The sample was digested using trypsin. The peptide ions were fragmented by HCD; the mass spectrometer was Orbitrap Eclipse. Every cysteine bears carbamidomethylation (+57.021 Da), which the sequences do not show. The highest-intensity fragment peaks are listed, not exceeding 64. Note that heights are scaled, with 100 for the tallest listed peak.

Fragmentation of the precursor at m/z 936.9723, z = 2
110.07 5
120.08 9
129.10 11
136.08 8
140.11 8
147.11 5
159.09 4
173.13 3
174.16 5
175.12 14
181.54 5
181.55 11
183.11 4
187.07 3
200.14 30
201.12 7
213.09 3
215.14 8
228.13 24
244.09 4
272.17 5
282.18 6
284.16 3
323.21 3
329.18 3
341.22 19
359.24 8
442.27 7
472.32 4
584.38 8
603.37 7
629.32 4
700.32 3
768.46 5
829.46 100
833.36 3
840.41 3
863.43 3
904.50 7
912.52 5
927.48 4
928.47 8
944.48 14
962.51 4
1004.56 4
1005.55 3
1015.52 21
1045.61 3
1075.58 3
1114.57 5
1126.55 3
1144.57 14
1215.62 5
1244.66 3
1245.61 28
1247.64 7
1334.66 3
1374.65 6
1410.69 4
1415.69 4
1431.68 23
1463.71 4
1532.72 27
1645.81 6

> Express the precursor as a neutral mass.
1871.930 Da, calculated as (m/z − 1.00728) × 2.

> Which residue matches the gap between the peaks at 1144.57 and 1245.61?
Gap 101.04: threonine (T), residue mass 101.05.

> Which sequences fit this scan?
NLLTGETEADPEMIK[+56.0262]R, 0.90

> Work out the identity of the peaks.
y1 at 175.12; internal GE at 187.07; a2 at 200.14; internal DP at 213.09; internal LT at 215.14; b2 at 228.13; b3-H2O at 323.21; b3 at 341.22; y2 at 359.24; b4 at 442.27; y3 at 472.32; y4 at 603.37; y6 at 829.46; b8-H2O at 840.41; y7 at 944.48; y8 at 1015.52; y9-H2O at 1126.55; y9 at 1144.57; y10 at 1245.61; y11 at 1374.65; y12 at 1431.68; y13 at 1532.72; y14 at 1645.81

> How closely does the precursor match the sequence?
Calculation gives m/z 936.9722, hence an error of +0.1 ppm.

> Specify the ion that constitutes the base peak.
The peak at m/z 829.46 is the ion y6, which here means the last 6 residues (PEMIKR), charge 1+.